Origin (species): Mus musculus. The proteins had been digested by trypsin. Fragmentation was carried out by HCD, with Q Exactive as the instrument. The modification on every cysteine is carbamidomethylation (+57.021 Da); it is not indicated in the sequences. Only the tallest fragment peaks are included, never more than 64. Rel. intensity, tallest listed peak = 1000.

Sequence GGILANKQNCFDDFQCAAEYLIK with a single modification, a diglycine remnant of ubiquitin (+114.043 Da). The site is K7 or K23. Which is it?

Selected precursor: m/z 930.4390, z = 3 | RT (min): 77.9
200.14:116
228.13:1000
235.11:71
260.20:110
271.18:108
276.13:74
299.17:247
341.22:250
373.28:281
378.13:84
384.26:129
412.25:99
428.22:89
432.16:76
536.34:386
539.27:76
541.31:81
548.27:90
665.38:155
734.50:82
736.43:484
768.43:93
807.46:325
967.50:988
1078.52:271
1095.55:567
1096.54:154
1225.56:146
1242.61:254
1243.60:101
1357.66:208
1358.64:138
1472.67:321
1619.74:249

Assigned site K7: GGILANK[+114.0429]QNCFDDFQCAAEYLIK. It is K7, and not K23, that fits y6 at 736.43, y8 at 967.50 and y9 at 1095.55.

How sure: 99%
Peak assignments: y2 at 260.20, y3 at 373.28, y4 at 536.34, y5 at 665.38, y6 at 736.43, y7 at 807.46, y8 at 967.50, y9 at 1095.55, y9++ at 548.27, y10 at 1242.61, y11 at 1357.66, y12 at 1472.67, y13 at 1619.74, b3 at 228.13, b4 at 341.22, b5 at 412.25, b7 at 768.43, y9-NH3 at 1078.52, y9-H2O++ at 539.27, a3 at 200.14, a5 at 384.26, internal FQ at 276.13, internal LAN at 299.17, internal FDD at 378.13, internal ANK[+114.0429] at 428.22, internal CAAE at 432.16, internal LANK[+114.0429] at 541.31